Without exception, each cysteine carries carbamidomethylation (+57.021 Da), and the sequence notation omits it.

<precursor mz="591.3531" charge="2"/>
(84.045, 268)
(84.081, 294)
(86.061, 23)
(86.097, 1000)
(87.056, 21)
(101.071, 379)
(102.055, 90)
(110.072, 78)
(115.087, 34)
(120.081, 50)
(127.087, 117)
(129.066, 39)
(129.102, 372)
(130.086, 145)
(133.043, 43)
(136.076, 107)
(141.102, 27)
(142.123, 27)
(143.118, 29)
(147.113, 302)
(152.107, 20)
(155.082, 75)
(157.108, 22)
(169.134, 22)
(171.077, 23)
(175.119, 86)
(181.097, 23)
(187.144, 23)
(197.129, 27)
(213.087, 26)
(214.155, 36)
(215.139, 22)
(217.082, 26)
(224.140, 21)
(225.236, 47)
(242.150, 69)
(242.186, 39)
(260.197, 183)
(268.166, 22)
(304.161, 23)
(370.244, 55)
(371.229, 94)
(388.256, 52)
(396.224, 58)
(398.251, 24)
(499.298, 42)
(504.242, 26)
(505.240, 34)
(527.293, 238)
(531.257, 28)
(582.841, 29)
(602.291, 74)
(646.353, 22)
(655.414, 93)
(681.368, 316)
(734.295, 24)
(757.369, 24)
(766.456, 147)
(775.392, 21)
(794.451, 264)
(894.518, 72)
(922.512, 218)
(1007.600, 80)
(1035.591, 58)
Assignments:
| m/z | ion |
|---|---|
| 147.113 | y1 +K |
| 260.197 | y2 +L |
| 388.256 | y3 +Q |
| 655.414 | y6 +PGI |
| 398.251 | b4 |
| 527.293 | b5 +E |
| 681.368 | b7 +PG |
| 794.451 | b8 +I |
| 922.512 | b9 +Q |
| 1035.591 | b10 +L |
| 129.102 | y1-H2O |
| 130.086 | y1-NH3 |
| 242.186 | y2-H2O |
| 370.244 | y3-H2O |
| 371.229 | y3-NH3 |
| 304.161 | b6-NH3^2+ |
| 499.298 | a5 |
| 766.456 | a8 |
| 894.518 | a9 |
| 1007.600 | a10 |
| 582.841 | prec-NH3^2+ |
| 127.087 | internal-PG-CO |
| 155.082 | internal-PG |
| 214.155 | internal-IQ-CO |
| 242.150 | internal-IQ |
| 268.166 | internal-PGI |
| 396.224 | internal-PGIQ |
| 84.045 | Imm-E-H2O |
| 84.081 | Imm-K-NH3 |
| 86.097 | Imm-L/I |
| 101.071 | Imm-Q |
| 102.055 | Imm-E |
Sequence: RAVAEPGIQLK
Est. probability: 0.99
Modifications: none
Molecular formula: C52H92N16O15
Theoretical neutral mass: 1180.6928 Da
Precursor mass error: -1.0 ppm
Matched intensity: 82%
Termini: one end was not made by the enzyme

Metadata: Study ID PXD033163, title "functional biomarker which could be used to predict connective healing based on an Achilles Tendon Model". Source organism: Homo sapiens. Conditions of this sample: material: Achilles tendon biopsy; clinical group: acute Achilles tendon rupture; method: C18 nanoLC, Q Exactive HF, data-dependent HCD. Proteins were digested with trypsin. Peptide fragmentation: HCD.